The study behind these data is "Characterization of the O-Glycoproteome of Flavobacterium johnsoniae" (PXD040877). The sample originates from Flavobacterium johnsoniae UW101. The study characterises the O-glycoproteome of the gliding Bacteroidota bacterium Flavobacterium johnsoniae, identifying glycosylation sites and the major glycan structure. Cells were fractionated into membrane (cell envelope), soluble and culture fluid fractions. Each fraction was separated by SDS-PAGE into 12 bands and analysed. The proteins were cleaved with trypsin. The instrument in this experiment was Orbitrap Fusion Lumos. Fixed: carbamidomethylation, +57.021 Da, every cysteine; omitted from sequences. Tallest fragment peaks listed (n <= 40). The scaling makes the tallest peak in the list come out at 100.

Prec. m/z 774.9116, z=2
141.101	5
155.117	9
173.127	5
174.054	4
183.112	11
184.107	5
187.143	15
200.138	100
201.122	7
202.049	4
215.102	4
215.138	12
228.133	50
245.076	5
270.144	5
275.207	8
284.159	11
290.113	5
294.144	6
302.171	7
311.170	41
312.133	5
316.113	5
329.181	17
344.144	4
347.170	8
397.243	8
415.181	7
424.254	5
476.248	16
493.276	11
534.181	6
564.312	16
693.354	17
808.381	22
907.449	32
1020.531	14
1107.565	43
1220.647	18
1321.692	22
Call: NITLSIVDEAW[+31.9898]KK - 90%
Chemical formula: C69H113N17O23 | Calculated mass: 1547.8195 Da | Precursor mass error: -7.0 ppm | Bonds covered: 10 of 12 | Taxon: Flavobacterium johnsoniae | Measured neutral mass: 1547.809 Da | Order not fixed by the main ion series: N1-I2
Ions assigned: {"275.21": "y2", "493.28": "y3", "564.31": "y4", "693.35": "y5", "808.38": "y6", "907.45": "y7", "1020.53": "y8", "1107.57": "y9", "1220.65": "y10", "1321.69": "y11", "228.13": "b2", "329.18": "b3", "476.25": "y3-NH3", "311.17": "b3-H2O", "424.25": "b4-H2O", "200.14": "a2", "173.13": "int LS-CO", "183.11": "int LS-H2O", "187.14": "int IT-CO", "201.12": "int LS", "215.10": "int VD", "215.14": "int IT", "245.08": "int DE", "284.16": "int TLS-H2O", "290.11": "int AW[+31.9898]", "302.17": "int TLS", "316.11": "int DEA", "344.14": "int VDE", "347.17": "int W[+31.9898]K", "415.18": "int VDEA", "534.18": "int DEAW[+31.9898]"}